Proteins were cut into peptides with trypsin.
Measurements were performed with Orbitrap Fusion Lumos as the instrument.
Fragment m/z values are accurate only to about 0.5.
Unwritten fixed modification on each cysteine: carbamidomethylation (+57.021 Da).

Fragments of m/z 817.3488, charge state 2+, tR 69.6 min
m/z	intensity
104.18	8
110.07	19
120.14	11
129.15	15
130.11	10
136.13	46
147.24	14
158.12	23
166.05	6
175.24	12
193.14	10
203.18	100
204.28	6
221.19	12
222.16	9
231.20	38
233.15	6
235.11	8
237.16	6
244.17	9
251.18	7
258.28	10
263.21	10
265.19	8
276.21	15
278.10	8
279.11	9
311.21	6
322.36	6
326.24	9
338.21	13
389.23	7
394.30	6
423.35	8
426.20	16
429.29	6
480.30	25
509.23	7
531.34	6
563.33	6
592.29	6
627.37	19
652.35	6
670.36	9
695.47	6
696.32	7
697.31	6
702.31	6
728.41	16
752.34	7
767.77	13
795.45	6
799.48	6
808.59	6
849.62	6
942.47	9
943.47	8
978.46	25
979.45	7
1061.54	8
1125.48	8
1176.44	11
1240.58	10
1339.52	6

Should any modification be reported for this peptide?
Yes, record oxidation on M5.

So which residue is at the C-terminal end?
Lysine (K)

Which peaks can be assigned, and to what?
m/z 147.24: y1+ +K
m/z 276.21: y2+ +E
m/z 423.35: y3+ +F
m/z 480.30: y4+ +G
m/z 627.37: y5+ +F
m/z 728.41: y6+ +T
m/z 978.46: y8+ +YS
m/z 1125.48: y9+ +M(+15.99)
m/z 563.33: y9++
m/z 1240.58: y10+ +D
m/z 702.31: y11++ +Y
m/z 231.20: b2+ +MV
m/z 394.30: b3+ +Y
m/z 509.23: b4+ +D
m/z 129.15: y1-H2O+
m/z 258.28: y2-H2O+
m/z 203.18: a2+
m/z 808.59: p-H2O++
m/z 120.14: F immonium
m/z 136.13: Y immonium

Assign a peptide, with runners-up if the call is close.
MVYDM(+15.99)YSTFGFEK [secure, 99%]

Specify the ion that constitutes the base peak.
The ion a2+ gives the peak at m/z 203.18; it corresponds to the first 2 residues (MV), charge 1+, minus CO.

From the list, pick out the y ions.
y1, y2, y3, y4, y5, y6, y8, y9, y10 and y11.

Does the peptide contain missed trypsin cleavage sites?
Count: 0.